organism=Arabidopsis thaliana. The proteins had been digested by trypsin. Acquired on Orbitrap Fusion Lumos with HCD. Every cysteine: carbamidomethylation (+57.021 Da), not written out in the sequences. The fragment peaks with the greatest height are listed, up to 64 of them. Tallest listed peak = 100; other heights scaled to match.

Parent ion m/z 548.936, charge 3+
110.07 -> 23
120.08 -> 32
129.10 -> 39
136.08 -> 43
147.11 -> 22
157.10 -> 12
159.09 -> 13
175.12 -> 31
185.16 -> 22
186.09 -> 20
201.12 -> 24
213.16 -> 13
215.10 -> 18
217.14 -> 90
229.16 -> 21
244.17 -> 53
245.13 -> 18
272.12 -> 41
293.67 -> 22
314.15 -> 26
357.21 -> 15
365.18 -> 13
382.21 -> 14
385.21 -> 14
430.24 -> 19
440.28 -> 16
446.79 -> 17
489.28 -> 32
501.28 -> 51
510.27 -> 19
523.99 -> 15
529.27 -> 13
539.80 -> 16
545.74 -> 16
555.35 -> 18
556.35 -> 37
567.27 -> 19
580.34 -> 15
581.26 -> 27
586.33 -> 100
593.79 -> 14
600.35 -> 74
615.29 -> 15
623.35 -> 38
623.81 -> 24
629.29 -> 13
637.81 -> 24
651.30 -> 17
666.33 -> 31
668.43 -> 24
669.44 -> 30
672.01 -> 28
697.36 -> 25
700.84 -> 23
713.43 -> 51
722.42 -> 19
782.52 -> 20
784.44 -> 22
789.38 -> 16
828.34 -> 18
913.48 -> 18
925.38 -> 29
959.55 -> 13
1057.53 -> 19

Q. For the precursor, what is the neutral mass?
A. M = (m/z − 1.00728) × 3 = 1643.786 Da.

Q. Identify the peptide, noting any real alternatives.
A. MIVDEGSEGFGFTKK
How sure: high, 99%
Runners-up: none

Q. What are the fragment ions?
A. y1 at 147.11, y5 at 580.34, y7 at 784.44, y8 at 913.48, y10 at 1057.53, y10^2 at 529.27, y11^2 at 593.79, y12^2 at 651.30, y13^2 at 700.84, b2 at 245.13, y1-H2O at 129.10, a2 at 217.14, imm F at 120.08
Further peaks fit a co-eluting peptide: GVDILVATPGR (2+, m/z 549.32): b2 at 157.10, y1 at 175.12, b3 at 272.12, b4 at 385.21, y4 at 430.24, y5 at 501.28, y6 at 600.35, y7 at 713.43